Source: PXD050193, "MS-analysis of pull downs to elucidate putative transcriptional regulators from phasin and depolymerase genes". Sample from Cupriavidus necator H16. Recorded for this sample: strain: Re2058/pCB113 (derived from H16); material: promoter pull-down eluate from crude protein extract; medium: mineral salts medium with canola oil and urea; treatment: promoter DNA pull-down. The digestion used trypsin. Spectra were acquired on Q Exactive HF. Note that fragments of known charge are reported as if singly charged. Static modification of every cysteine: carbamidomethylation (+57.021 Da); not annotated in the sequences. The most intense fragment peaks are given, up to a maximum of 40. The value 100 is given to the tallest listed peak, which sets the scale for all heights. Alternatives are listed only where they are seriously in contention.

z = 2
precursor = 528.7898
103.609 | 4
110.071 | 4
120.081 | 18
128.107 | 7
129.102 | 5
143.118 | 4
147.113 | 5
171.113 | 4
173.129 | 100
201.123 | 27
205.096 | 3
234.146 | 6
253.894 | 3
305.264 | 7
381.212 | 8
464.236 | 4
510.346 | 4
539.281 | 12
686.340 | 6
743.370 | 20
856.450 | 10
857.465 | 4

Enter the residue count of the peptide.
Its length is 10 residues.

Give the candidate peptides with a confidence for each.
{"SLIGFGTFSK": "99%"}

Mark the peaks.
120.081 -> imm. F | 129.102 -> y1-H2O | 143.118 -> int IG-CO | 147.113 -> y1 | 171.113 -> int IG | 173.129 -> a2 | 201.123 -> b2 | 205.096 -> int GF | 234.146 -> y2 | 381.212 -> y3 | 539.281 -> y5 | 686.340 -> y6 | 743.370 -> y7 | 856.450 -> y8

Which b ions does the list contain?
b2.

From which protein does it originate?
DNA-binding protein HU family (hupB2, Q0K5I0), residues 44 to 53.

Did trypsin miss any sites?
Missed cleavages: none.

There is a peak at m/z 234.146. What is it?
That's y2 at m/z 234.146, in other words the last 2 residues (SK), charge 1+.